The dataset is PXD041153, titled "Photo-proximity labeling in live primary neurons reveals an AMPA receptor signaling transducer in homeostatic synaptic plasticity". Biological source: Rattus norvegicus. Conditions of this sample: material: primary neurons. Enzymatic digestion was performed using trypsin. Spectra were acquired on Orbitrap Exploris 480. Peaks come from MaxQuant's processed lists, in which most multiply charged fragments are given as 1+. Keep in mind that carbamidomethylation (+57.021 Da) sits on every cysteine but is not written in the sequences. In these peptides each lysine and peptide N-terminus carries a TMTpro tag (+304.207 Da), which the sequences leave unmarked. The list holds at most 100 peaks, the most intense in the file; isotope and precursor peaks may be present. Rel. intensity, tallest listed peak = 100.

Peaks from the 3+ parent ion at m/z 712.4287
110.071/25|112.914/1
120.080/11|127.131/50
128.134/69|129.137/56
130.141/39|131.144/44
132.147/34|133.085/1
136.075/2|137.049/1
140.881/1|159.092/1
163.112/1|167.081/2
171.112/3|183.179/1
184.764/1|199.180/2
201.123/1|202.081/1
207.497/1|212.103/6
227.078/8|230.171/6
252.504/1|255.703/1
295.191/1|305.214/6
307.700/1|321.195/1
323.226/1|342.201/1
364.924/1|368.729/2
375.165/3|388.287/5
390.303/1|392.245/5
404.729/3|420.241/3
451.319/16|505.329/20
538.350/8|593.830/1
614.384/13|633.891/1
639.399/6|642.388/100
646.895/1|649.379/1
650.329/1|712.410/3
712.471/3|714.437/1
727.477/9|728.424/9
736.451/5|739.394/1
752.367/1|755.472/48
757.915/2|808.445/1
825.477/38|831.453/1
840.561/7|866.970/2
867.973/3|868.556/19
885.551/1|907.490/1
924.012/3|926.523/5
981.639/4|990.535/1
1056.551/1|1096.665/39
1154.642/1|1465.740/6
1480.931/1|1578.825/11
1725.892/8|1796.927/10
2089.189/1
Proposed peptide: SIHIILDLTPNYK
Confidence: 99%
Next best: nothing close
Formula: C87[13C]14H165N19[15N]4O26; Bonds covered: 12 of 12; Protein: Amino acid transporter heavy chain SLC3A2 (Slc3a2, Q794F9); Position in protein: 194-206; Species: Rattus norvegicus; Order taken from the database: none
Matched peaks: 110.071 [immonium H], 127.131 [reporter], 128.134 [reporter], 129.137 [reporter], 130.141 [reporter], 131.144 [reporter], 132.147 [reporter], 136.075 [immonium Y], 212.103 [int(PN)], 305.214 [whole tag], 342.201 [int(ILD)], 375.165 [int(PNY)], 392.245 [b1], 404.729 [y4-NH3^2], 451.319 [y1], 505.329 [b2], 614.384 [y2], 642.388 [b3], 646.895 [b9-H2O^2], 727.477 [a4], 728.424 [y3], 755.472 [b4], 808.445 [y4-NH3], 825.477 [y4], 840.561 [a5], 868.556 [b5], 926.523 [y5], 981.639 [b6], 1096.665 [b7], 1154.642 [y7]